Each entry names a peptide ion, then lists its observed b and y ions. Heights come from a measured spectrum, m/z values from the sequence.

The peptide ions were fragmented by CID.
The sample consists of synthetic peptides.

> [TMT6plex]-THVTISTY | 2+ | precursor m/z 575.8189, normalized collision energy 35
	182.081 <116> y1+
	283.129 <163> y2+
	334.700 <349> b4++
	370.161 <233> y3+
	391.242 <535> b5++
	434.758 <442> b6++
	483.245 <93> y4+
	485.282 <954> b7++
	584.293 <744> y5+
	668.393 <349> b4+
	683.361 <23> y6+
	781.477 <1000> b5+
	868.509 <349> b6+
	969.557 <47> b7+

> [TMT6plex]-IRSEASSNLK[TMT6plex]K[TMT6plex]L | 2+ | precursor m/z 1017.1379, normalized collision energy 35
	343.254 <20> b1+
	489.360 <70> y2+
	499.355 <50> b2+
	586.387 <40> b3+
	659.927 <20> y8++
	715.430 <220> b4+
	767.964 <20> y10++
	772.962 <170> b10++
	786.467 <30> b5+
	846.014 <80> y11++
	846.618 <160> y3+
	873.499 <50> b6+
	951.591 <510> b11++
	959.702 <160> y4+
	960.531 <1000> b7+
	1073.745 <70> y5+
	1074.574 <100> b8+
	1160.777 <90> y6+
	1187.658 <80> b9+
	1247.809 <80> y7+
	1318.846 <290> y8+
	1447.888 <40> y9+
	1534.921 <120> y10+
	1544.916 <100> b10+
	1691.022 <10> y11+

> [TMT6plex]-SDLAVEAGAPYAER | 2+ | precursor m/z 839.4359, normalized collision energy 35
	304.162 <10> y2+
	317.202 <70> b1+
	375.199 <20> y3+
	432.229 <1000> b2+
	538.262 <10> y4+
	545.313 <390> b3+
	616.350 <770> b4+
	635.315 <350> y5+
	706.352 <130> y6+
	715.419 <590> b5+
	763.373 <370> y7+
	834.410 <280> y8+
	844.461 <180> b6+
	915.498 <290> b7+
	963.453 <580> y9+
	972.520 <380> b8+
	1043.557 <640> b9+
	1062.521 <550> y10+
	1133.559 <510> y11+
	1140.610 <10> b10+
	1246.643 <940> y12+
	1303.673 <50> b11+
	1361.670 <130> y13+
	1374.710 <40> b12+
	1503.753 <190> b13+

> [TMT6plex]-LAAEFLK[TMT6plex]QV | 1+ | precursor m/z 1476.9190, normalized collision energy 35
	485.328 <120> b3+
	603.403 <400> y3+
	614.371 <360> b4+
	716.487 <160> y4+
	761.440 <480> b5+
	863.555 <320> y5+
	874.524 <440> b6+
	992.598 <120> y6+
	1063.635 <160> y7+
	1134.672 <240> y8+
	1231.781 <1000> b7+
	1359.840 <360> b8+

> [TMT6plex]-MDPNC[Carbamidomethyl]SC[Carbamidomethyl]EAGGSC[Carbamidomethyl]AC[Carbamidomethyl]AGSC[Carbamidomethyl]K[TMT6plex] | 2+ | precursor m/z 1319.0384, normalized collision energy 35
	376.276 <30> y1+
	476.238 <1000> b2+
	536.306 <90> y2+
	573.290 <20> b3+
	623.338 <60> y3+
	680.360 <180> y4+
	687.333 <50> b4+
	751.397 <140> y5+
	847.364 <70> b5+
	895.860 <20> y15++
	911.428 <230> y6+
	934.396 <110> b6+
	975.875 <20> y16++
	982.465 <180> y7+
	1032.897 <40> y17++
	1081.423 <140> y18++
	1094.427 <80> b7+
	1138.937 <30> y19++
	1142.495 <210> y8+
	1223.469 <410> b8+
	1229.527 <140> y9+
	1286.549 <730> y10+
	1294.506 <320> b9+
	1343.570 <420> y11+
	1351.528 <110> b10+
	1408.549 <80> b11+
	1414.607 <440> y12+
	1495.581 <100> b12+
	1543.650 <130> y13+
	1655.612 <80> b13+
	1703.681 <110> y14+
	1726.649 <100> b14+
	1790.713 <140> y15+
	1886.680 <80> b15+
	1950.743 <80> y16+
	1957.717 <130> b16+

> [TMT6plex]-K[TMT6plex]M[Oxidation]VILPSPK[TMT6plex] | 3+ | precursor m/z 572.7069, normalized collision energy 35
	329.210 <111> y4++
	385.752 <167> y5++
	417.270 <111> b3++
	442.294 <278> y6++
	473.328 <833> y2+
	530.354 <1000> b5++
	560.361 <111> y3+
	622.396 <111> b7++
	657.413 <889> y4+
	770.497 <167> y5+
	883.581 <56> y6+
	1059.700 <56> b5+

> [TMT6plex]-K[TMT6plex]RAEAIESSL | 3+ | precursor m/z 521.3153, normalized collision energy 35
	219.134 <100> y2+
	306.166 <30> y3+
	372.268 <20> b2++
	407.787 <20> b3++
	435.209 <20> y4+
	472.308 <500> b4++
	488.259 <220> y9++
	507.827 <80> b5++
	564.369 <210> b6++
	587.428 <30> b1+
	619.330 <20> y6+
	628.890 <750> b7++
	672.406 <470> b8++
	715.922 <1000> b9++
	814.566 <10> b3+

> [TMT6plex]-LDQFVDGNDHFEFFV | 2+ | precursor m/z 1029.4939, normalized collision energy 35
	343.254 <30> b1+
	458.281 <110> b2+
	527.735 <10> y8++
	541.266 <10> y4+
	556.246 <20> y9++
	586.340 <20> b3+
	663.293 <50> y11++
	685.831 <290> b10++
	688.334 <40> y5+
	733.408 <60> b4+
	736.828 <10> y12++
	759.365 <270> b11++
	800.857 <30> y13++
	823.886 <1000> b12++
	825.393 <150> y6+
	832.477 <110> b5+
	858.370 <20> y14++
	897.420 <970> b13++
	940.420 <40> y7+
	947.504 <430> b6+
	970.954 <680> b14++
	1111.484 <120> y9+
	1118.568 <50> b8+
	1226.511 <40> y10+
	1233.595 <150> b9+
	1370.654 <60> b10+
	1472.648 <20> y12+
	1517.722 <10> b11+

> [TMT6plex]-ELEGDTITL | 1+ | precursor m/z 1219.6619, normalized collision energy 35
	359.213 <40> b1+
	472.297 <70> b2+
	601.339 <220> b3+
	658.361 <60> b4+
	773.388 <1000> b5+
	861.456 <10> y8+
	874.436 <480> b6+
	987.520 <790> b7+
	1088.567 <390> b8+

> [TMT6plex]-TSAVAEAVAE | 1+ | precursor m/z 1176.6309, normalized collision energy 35
	418.250 <90> b2+
	489.287 <250> b3+
	588.355 <480> b4+
	589.283 <500> y6+
	659.393 <390> b5+
	688.351 <10> y7+
	788.435 <700> b6+
	859.472 <1000> b7+
	958.541 <870> b8+
	1029.578 <290> b9+

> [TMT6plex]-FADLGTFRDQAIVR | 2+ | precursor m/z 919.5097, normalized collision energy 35
	377.239 <50> b1+
	448.276 <40> b2+
	458.309 <20> y4+
	563.303 <520> b3+
	569.316 <100> b8++
	581.820 <10> y10++
	586.367 <560> y5+
	626.830 <30> b9++
	638.362 <1000> y11++
	676.387 <50> b4+
	690.859 <70> b10++
	695.875 <60> y12++
	701.394 <100> y6+
	726.378 <40> b11++
	731.394 <20> y13++
	733.408 <30> b5+
	782.920 <80> b12++
	832.454 <150> b13++
	834.456 <30> b6+
	857.495 <30> y7+
	981.524 <10> b7+
	1004.564 <10> y8+
	1105.611 <10> y9+
	1137.625 <50> b8+
	1162.633 <20> y10+
	1252.652 <570> b9+
	1275.717 <360> y11+
	1380.711 <10> b10+
	1390.744 <20> y12+
	1461.781 <10> y13+
	1564.832 <20> b12+
	1663.901 <130> b13+

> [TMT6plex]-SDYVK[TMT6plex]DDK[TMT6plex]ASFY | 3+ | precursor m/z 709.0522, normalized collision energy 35
	317.202 <47> b1+
	329.150 <12> y2+
	432.229 <337> b2+
	480.255 <70> y6++
	526.313 <70> b5++
	537.769 <23> y7++
	583.827 <663> b6++
	595.292 <47> b3+
	641.340 <1000> b7++
	694.361 <128> b4+
	716.398 <35> y8++
	765.932 <47> y9++
	819.969 <35> b8++
	844.477 <442> y5+
	847.464 <686> y10++
	855.487 <12> b9++
	899.003 <12> b10++
	904.977 <81> y11++
	959.504 <244> y6+
	972.538 <12> b11++
	1074.531 <47> y7+
	1166.646 <35> b6+
	1281.673 <23> b7+

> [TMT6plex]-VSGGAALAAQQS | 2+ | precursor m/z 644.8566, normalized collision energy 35
	234.108 <388> y2+
	329.239 <367> b1+
	362.167 <306> y3+
	416.271 <245> b2+
	433.204 <531> y4+
	473.292 <61> b3+
	504.241 <714> y5+
	530.314 <41> b4+
	601.351 <510> b5+
	617.325 <694> y6+
	672.388 <469> b6+
	688.362 <143> y7+
	785.472 <959> b7+
	816.421 <20> y9+
	856.509 <1000> b8+
	873.442 <41> y10+
	927.546 <694> b9+
	960.474 <102> y11+
	1055.605 <367> b10+